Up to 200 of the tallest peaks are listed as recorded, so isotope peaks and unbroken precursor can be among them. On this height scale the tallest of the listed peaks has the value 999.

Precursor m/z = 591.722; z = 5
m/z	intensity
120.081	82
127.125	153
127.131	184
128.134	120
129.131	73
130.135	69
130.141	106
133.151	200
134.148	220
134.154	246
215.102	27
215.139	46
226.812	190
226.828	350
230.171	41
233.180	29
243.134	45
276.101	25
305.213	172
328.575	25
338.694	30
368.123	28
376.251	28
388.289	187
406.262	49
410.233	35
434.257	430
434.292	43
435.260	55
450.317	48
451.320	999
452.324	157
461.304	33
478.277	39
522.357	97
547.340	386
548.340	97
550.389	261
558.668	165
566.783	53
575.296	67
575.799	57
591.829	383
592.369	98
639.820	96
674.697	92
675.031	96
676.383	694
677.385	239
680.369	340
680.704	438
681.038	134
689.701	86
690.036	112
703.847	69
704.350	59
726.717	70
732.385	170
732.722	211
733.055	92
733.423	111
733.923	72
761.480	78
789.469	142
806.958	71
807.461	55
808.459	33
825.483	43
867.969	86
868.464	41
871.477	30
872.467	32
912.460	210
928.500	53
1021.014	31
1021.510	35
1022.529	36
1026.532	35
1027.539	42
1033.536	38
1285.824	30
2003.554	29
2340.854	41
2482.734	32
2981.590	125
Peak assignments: y1 +K[TMTpro] at 451.320 | y2 +V at 550.389 | y4 +QM[Oxidation] at 825.483 | b1 +[TMTpro]-E at 434.257 | b2 +I at 547.340 | b3 +E at 676.383 | b4 +L at 789.469 | y1-17 at 434.292 | y4-64 at 761.480 | a1 at 406.262 | int IE-28 at 215.139 | int IE at 243.134 | int QM[Oxidation] at 276.101 | Imm-F at 120.081 | intact tag at 305.213 | tag reporter at 127.125 | tag reporter at 127.131 | tag reporter at 128.134 | tag reporter at 129.131 | tag reporter at 130.135 | tag reporter at 130.141 | tag reporter at 133.151 | tag reporter at 134.148 | tag reporter at 134.154 | b1 M+1 at 435.260 | y1 M+1 at 452.324 | b2 M+1 at 548.340 | b3 M+1 at 677.385
First choice: [TMTpro]-EIELENK[TMTpro]FENM[Oxidation]GAQM[Oxidation]VK[TMTpro]
Match confidence: 0.90
Could also be: nothing close
Modified residues: a TMTpro tag on the N-terminus, a TMTpro tag on K7, oxidation on M11, oxidation on M15 and a TMTpro tag on K17 | Cleavages seen: 7 of 16 | Protein: Chaperonin GroEL (groEL, Q6MRI1) | Residues: 58-74 | Protein's organism: Bdellovibrio bacteriovorus | Precursor neutral mass: 2953.574 Da | Order not shown by the fragments: E5-A13, Q14-M15

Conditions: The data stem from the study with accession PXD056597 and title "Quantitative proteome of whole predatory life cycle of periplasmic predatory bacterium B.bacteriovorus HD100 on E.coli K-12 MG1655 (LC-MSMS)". The sample comes from Bdellovibrio bacteriovorus HD100. Sample details: strain: HD100 and K-12 MG1655; material: cell pellet; genotype: wild type; medium: Ca/HEPES buffer. Peptides were produced with trypsin as the protease. Source instrument: Orbitrap Fusion Lumos.